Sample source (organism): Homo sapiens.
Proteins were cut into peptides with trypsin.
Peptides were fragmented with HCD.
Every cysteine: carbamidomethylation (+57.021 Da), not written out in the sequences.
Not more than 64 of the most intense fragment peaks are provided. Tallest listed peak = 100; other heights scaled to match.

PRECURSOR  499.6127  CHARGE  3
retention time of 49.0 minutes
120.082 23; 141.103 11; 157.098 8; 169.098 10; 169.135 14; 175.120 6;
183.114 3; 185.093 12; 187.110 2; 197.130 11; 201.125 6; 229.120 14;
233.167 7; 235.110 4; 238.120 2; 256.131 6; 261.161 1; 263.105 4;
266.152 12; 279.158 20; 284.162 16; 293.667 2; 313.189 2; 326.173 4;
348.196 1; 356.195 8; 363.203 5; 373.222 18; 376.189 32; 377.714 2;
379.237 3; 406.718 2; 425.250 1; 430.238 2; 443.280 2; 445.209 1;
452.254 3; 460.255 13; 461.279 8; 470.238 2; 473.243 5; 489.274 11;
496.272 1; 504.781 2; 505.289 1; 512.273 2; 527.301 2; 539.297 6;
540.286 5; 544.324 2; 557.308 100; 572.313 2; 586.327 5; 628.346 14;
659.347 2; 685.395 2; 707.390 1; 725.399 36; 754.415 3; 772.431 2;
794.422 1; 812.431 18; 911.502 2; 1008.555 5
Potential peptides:
- IDFIPVSPAPSPTR, probability 99%
Modified residues: none
Theoretical neutral mass: 1495.8035 Da
Error: +8.5 ppm
Explained intensity: 93%
Bond coverage: 11 of 13
Protein: PPP2R1A-PPP2R2A-interacting phosphatase regulator 1 (PABIR1, Q96E09)
Residues: 137-150
Organism: Homo sapiens
Stretches of unproven order: I1-D2, P12-T13
Peak labels: 120.082: imm. F, 141.103: internal PA-CO, 157.098: internal SP-CO, 169.098: internal PA, 169.135: internal PV-CO, 175.120: y1, 185.093: internal SP, 187.110: internal VS, 197.130: internal PV, 201.125: a2, 229.120: b2, 233.167: internal FI-CO, 235.110: internal DF-CO, 238.120: internal SPA-H2O, 256.131: internal SPA, 261.161: internal FI, 263.105: internal DF, 266.152: internal PAP, 279.158: y5^2, 284.162: internal PVS, 348.196: a3, 356.195: y3-NH3, 363.203: y7^2, 373.222: y3, 376.189: b3, 406.718: y8^2, 452.254: internal PVSPA, 460.255: y4, 461.279: a4, 473.243: internal DFIP, 489.274: b4, 496.272: y10-NH3^2, 504.781: y10^2, 539.297: y5-H2O, 540.286: y5-NH3, 557.308: y5, 586.327: b5, 628.346: y6, 685.395: b6, 707.390: y7-H2O, 725.399: y7, 754.415: b7-H2O, 772.431: b7, 794.422: y8-H2O, 812.431: y8, 911.502: y9, 1008.555: y10